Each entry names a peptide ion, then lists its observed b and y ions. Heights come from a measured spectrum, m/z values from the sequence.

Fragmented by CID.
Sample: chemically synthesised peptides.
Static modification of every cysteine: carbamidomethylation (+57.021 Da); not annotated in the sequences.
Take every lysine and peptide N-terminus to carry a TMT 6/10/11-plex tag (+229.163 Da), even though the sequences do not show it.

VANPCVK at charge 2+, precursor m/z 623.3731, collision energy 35
<peaks>
329.239 (440) "b(1)"
366.717 (20) "y(4)++"
376.276 (390) "y(1)"
400.276 (280) "b(2)"
475.344 (150) "y(2)"
514.319 (769) "b(3)"
611.371 (80) "b(4)"
635.375 (70) "y(3)"
732.428 (999) "y(4)"
771.402 (140) "b(5)"
846.471 (280) "y(5)"
870.471 (170) "b(6)"
917.508 (470) "y(6)"
</peaks>

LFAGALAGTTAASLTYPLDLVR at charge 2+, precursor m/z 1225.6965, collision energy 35
<peaks>
343.254 (40) "b(1)"
387.271 (230) "y(3)"
490.323 (270) "b(2)"
502.298 (40) "y(4)"
561.360 (250) "b(3)"
615.382 (30) "y(5)"
618.381 (280) "b(4)"
689.418 (699) "b(5)"
710.396 (10) "y(13)++"
712.435 (589) "y(6)"
802.502 (729) "b(6)"
824.949 (10) "y(16)++"
873.540 (649) "b(7)"
875.499 (270) "y(7)"
930.561 (270) "b(8)"
976.546 (240) "y(8)"
981.039 (20) "y(20)++"
1031.609 (220) "b(9)"
1089.630 (220) "y(9)"
1132.656 (100) "b(10)"
1176.662 (310) "y(10)"
1203.693 (390) "b(11)"
1247.699 (390) "y(11)"
1274.731 (320) "b(12)"
1318.737 (280) "y(12)"
1361.763 (180) "b(13)"
1419.784 (300) "y(13)"
1474.847 (50) "b(14)"
1520.832 (280) "y(14)"
1575.894 (290) "b(15)"
1577.853 (999) "y(15)"
1648.891 (729) "y(16)"
1738.958 (50) "b(16)"
1761.974 (290) "y(17)"
1833.012 (100) "y(18)"
1890.033 (330) "y(19)"
1961.070 (50) "y(20)"
</peaks>

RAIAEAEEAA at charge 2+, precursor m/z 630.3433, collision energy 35
<peaks>
386.271 (110) "b(1)"
421.258 (50) "b(6)++"
485.780 (310) "b(7)++"
550.301 (999) "b(8)++"
570.393 (30) "b(3)"
585.819 (639) "b(9)++"
641.430 (20) "b(4)"
770.472 (60) "b(5)"
841.509 (40) "b(6)"
970.552 (80) "b(7)"
1099.594 (60) "b(8)"
</peaks>

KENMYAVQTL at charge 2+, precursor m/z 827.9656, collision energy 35
<peaks>
361.208 (20) "y(3)"
562.812 (200) "b(5)++"
587.428 (10) "b(1)"
598.331 (410) "b(6)++"
647.865 (390) "b(7)++"
711.894 (999) "b(8)++"
716.471 (30) "b(2)"
762.418 (440) "b(9)++"
961.554 (40) "b(4)"
1124.617 (70) "b(5)"
1195.655 (110) "b(6)"
1294.723 (190) "b(7)"
1422.781 (20) "b(8)"
</peaks>

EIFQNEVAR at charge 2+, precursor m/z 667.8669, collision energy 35
<peaks>
246.156 (40) "y(2)"
345.224 (370) "y(3)"
358.688 (50) "y(6)++"
359.213 (739) "b(1)"
472.297 (579) "b(2)"
474.267 (90) "y(4)"
488.764 (10) "y(8)++"
588.310 (170) "y(5)"
619.365 (519) "b(3)"
716.369 (200) "y(6)"
747.424 (609) "b(4)"
861.467 (330) "b(5)"
863.437 (879) "y(7)"
976.521 (879) "y(8)"
990.509 (999) "b(6)"
1089.578 (450) "b(7)"
1160.615 (450) "b(8)"
</peaks>

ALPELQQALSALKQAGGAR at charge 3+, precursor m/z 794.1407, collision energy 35
<peaks>
301.207 (291) "b(1)"
303.178 (14) "y(3)"
360.199 (55) "y(4)"
414.291 (458) "b(2)"
431.236 (69) "y(5)"
458.780 (28) "y(7)++"
511.344 (14) "b(3)"
515.322 (42) "y(8)++"
550.841 (69) "y(9)++"
559.295 (111) "y(6)"
594.357 (139) "y(10)++"
640.387 (541) "b(4)"
650.899 (83) "y(11)++"
686.417 (111) "y(12)++"
750.446 (125) "y(13)++"
753.471 (250) "b(5)"
814.476 (97) "y(14)++"
871.018 (444) "y(15)++"
881.529 (194) "b(6)"
911.564 (250) "b(13)++"
916.553 (166) "y(7)"
935.539 (69) "y(16)++"
975.593 (222) "b(14)++"
984.065 (999) "y(17)++"
1009.588 (69) "b(7)"
1011.112 (125) "b(15)++"
1029.637 (153) "y(8)"
1039.622 (42) "b(16)++"
1040.607 (555) "y(18)++"
1068.133 (55) "b(17)++"
1080.625 (97) "b(8)"
1100.674 (125) "y(9)"
1103.652 (319) "b(18)++"
1187.706 (278) "y(10)"
1193.709 (55) "b(9)"
1280.741 (28) "b(10)"
1300.790 (111) "y(11)"
1371.827 (83) "y(12)"
1464.862 (14) "b(12)"
1499.885 (42) "y(13)"
1627.944 (14) "y(14)"
</peaks>

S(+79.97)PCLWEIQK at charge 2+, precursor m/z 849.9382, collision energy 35
<peaks>
376.276 (130) "y(1)"
397.169 (350) "b(1)"
504.334 (110) "y(2)"
617.418 (210) "y(3)"
651.858 (50) "y(8)++"
654.252 (20) "b(3)"
746.461 (250) "y(4)"
767.336 (100) "b(4)"
932.540 (240) "y(5)"
953.415 (100) "b(5)"
1045.624 (90) "y(6)"
1082.458 (110) "b(6)"
1195.542 (80) "b(7)"
1205.655 (20) "y(7)"
1302.708 (999) "y(8)"
1323.601 (50) "b(8)"
</peaks>

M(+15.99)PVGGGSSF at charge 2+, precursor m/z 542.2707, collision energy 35
<peaks>
166.086 (114) "y(1)"
253.118 (318) "y(2)"
340.150 (68) "y(3)"
377.206 (500) "b(1)"
397.172 (45) "y(4)"
454.193 (136) "y(5)"
511.215 (931) "y(6)"
573.327 (999) "b(3)"
630.348 (159) "b(4)"
687.370 (136) "b(5)"
707.336 (522) "y(8)"
744.391 (272) "b(6)"
831.423 (590) "b(7)"
918.455 (409) "b(8)"
</peaks>

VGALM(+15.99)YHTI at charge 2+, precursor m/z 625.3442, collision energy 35
<peaks>
233.150 (20) "y(2)"
329.239 (120) "b(1)"
370.208 (40) "y(3)"
457.297 (10) "b(3)"
461.229 (130) "y(8)++"
509.273 (549) "b(7)++"
533.272 (10) "y(4)"
559.797 (999) "b(8)++"
570.381 (40) "b(4)"
680.307 (10) "y(5)"
717.417 (120) "b(5)"
880.480 (210) "b(6)"
921.450 (40) "y(8)"
1017.539 (30) "b(7)"
</peaks>